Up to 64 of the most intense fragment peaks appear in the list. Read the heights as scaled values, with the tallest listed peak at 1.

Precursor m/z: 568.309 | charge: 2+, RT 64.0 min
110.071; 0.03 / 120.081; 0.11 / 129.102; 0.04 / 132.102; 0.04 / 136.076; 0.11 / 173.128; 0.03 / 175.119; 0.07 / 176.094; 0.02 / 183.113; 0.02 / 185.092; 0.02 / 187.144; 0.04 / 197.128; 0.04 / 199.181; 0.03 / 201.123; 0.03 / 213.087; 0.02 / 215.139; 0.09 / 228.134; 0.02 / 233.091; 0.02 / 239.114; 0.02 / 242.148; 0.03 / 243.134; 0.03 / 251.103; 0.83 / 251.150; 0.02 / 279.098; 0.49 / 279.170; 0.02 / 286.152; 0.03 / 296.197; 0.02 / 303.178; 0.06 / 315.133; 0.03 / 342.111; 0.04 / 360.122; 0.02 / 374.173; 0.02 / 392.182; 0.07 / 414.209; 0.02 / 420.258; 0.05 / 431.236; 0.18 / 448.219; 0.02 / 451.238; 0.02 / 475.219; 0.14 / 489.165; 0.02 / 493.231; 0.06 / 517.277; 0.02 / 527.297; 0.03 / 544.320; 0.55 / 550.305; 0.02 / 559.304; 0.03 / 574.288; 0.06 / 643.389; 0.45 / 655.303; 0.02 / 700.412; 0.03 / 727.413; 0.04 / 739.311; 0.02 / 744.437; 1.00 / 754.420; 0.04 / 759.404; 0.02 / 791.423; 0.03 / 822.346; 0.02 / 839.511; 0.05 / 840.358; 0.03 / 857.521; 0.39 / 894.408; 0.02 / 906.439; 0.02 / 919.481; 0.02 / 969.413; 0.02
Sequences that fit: {"DYLTVLQQR": "99%"}
Elemental formula: C50H82N14O16 | Theoretical neutral mass: 1134.6033 Da | Bond coverage: 7 of 8 | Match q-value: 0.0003 | From protein: Ubiquitin carboxyl-terminal hydrolase 25 (USP25, Q9UHP3) | Protein positions: 424-432 | Precursor neutral mass: 1134.603 Da | Order not fixed by the main ion series: D1-Y2
Assignments:
* 744.437 = y6
* 251.103 = a2
* 544.320 = y4
* 279.098 = b2
* 643.389 = y5
* 857.521 = y7
* 431.236 = y3
* 475.219 = b4-H2O
* 136.076 = Imm-Y
* 215.139 = int(LT)
* 392.182 = b3
* 175.119 = y1
* 303.178 = y2
* 574.288 = b5-H2O
* 493.231 = b4
* 839.511 = y7-H2O
* 420.258 = y7-H2O++
* 727.413 = y6-NH3
* 197.128 = int(LT-H2O)
* 187.144 = int(LT-CO)
* 201.123 = int(TV)
* 286.152 = y2-NH3
* 173.128 = int(TV-CO)
* 242.148 = int(LQ)
* 559.304 = parent-H2O++
* 527.297 = y4-NH3
* 374.173 = b3-H2O
* 414.209 = y3-NH3
* 183.113 = int(TV-H2O)

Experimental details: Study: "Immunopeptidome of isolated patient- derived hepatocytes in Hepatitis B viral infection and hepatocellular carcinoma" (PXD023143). Organism of origin: Homo sapiens. Sample conditions: extract: HLA-I bound peptides (immunoprecipitation). Take into account that no protease digestion was applied to these peptides. Run on Orbitrap Fusion Lumos, fragmented with HCD.